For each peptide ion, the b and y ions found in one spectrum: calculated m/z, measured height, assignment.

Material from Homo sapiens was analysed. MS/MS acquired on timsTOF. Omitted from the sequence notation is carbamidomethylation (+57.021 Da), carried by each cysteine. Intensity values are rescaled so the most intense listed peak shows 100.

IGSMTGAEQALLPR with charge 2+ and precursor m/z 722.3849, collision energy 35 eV
258.14	63	b3
272.17	84	y2
385.26	67	y3
389.19	83	b4
498.34	68	y4
547.25	100	b6
569.38	82	y5
697.44	80	y6
747.33	37	b8
826.48	70	y7
875.39	74	b9
897.52	65	y8
946.43	34	b10
954.54	38	y9
1055.58	100	y10
1059.51	28	b11
1186.62	45	y11
1269.65	45	b13
1330.68	90	y13

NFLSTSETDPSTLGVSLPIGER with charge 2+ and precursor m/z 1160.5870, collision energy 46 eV
563.28	44	b5
571.32	33	y5
684.40	44	y6
771.44	65	y7
870.50	100	y8
880.40	49	b8
927.53	98	y9
995.43	92	b9

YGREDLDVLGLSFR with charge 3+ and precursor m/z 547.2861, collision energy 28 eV
346.71	59	y6 2+
409.22	61	y3
425.19	53	b7 2+
522.30	37	y4
579.32	100	y5
621.26	36	b5
692.41	76	y6
734.35	53	b6
791.48	20	y7
849.37	52	b7
948.44	54	b8
1118.55	34	b10

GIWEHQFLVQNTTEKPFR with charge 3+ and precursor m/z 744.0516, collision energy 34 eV
274.17	34	y4 2+
322.19	27	y2
357.19	52	b3
389.22	26	y6 2+
419.24	72	y3
439.74	43	y7 2+
449.71	53	b7 2+
486.23	53	b4
496.76	47	y8 2+
506.26	32	b8 2+
547.34	41	y4
555.79	59	b9 2+
560.79	82	y9 2+
610.33	40	y10 2+
619.82	50	b10 2+
623.29	29	b5
666.87	16	y11 2+
676.38	46	y5
676.84	63	b11 2+
727.36	30	b12 2+
740.40	60	y12 2+
751.35	68	b6
777.43	81	y6
777.89	100	b13 2+
804.43	16	y13 2+
842.41	33	b14 2+
872.96	84	y14 2+
878.47	52	y7
898.42	63	b7
937.48	26	y15 2+
992.52	52	y8
1011.50	59	b8
1028.52	29	b17 2+
1030.52	33	y16 2+
1110.57	94	b9
1120.57	19	y9
1219.64	25	y10
1238.63	15	b10
1332.73	26	y11
1352.67	15	b11
1453.72	20	b12
1683.81	13	b14

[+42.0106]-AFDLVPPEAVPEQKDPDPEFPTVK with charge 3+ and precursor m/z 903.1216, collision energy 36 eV
376.15	100	b3
444.28	27	y4
489.23	46	b4
588.30	63	b5
591.35	12	y5
636.83	29	y11 2+
685.36	9	b6
720.39	52	y6
813.90	40	y14 2+
817.45	25	y7
1012.00	11	y18 2+
1029.53	21	y9
1060.53	59	y19 2+
1110.07	17	y20 2+
1224.12	50	y22 2+
1297.65	15	y23 2+

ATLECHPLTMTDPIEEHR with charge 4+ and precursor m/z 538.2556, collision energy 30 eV
312.18	32	y2
390.70	100	y6 2+
441.22	29	y3
448.22	17	y7 2+
498.74	24	y8 2+
570.26	7	y4
614.78	14	y10 2+
671.33	9	y11 2+
683.35	31	y5
712.31	10	b6
719.85	11	y12 2+
780.40	11	y6
788.38	19	y13 2+
809.36	9	b7
895.43	15	y7
922.45	11	b8
988.45	9	b17 2+
996.47	9	y8
1023.49	6	b9
1127.52	8	y9
1228.56	12	y10
1370.61	5	b12
1438.70	5	y12